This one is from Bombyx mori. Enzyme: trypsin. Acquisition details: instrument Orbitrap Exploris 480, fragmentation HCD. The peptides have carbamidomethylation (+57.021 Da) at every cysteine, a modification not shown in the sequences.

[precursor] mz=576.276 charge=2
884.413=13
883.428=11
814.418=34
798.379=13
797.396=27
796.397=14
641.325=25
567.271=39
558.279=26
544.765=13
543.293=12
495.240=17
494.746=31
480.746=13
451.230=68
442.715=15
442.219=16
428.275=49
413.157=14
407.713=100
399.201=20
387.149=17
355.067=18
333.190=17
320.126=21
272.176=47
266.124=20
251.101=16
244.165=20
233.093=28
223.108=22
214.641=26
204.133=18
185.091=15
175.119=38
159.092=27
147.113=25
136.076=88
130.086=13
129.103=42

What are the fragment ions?
175.119 = y1 +R, 272.176 = y2 +P, 428.275 = y3 +R, 814.418 = y7, 407.713 = y7^2+, 451.230 = y8^2+ +S, 494.746 = y9^2+ +S, 251.101 = b2 +YS, 797.396 = y7-NH3, 399.201 = y7-NH3^2+, 442.219 = y8-H2O^2+, 442.715 = y8-NH3^2+, 233.093 = b2-H2O, 320.126 = b3-H2O, 223.108 = a2, 567.271 = prec-H2O^2+, 185.091 = int. SP, 387.149 = int. PSSN[Deamidated], 136.076 = Imm-Y

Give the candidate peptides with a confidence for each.
* YSSPSSN[Deamidated]RPR 0.99

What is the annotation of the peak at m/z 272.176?
m/z 272.176 = y2; the last 2 residues (PR), charge 1+.

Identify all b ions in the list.
b2.

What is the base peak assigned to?
Ion y7^2+ is the peak at m/z 407.713: the last 7 residues (PSSNRPR), charge 2+.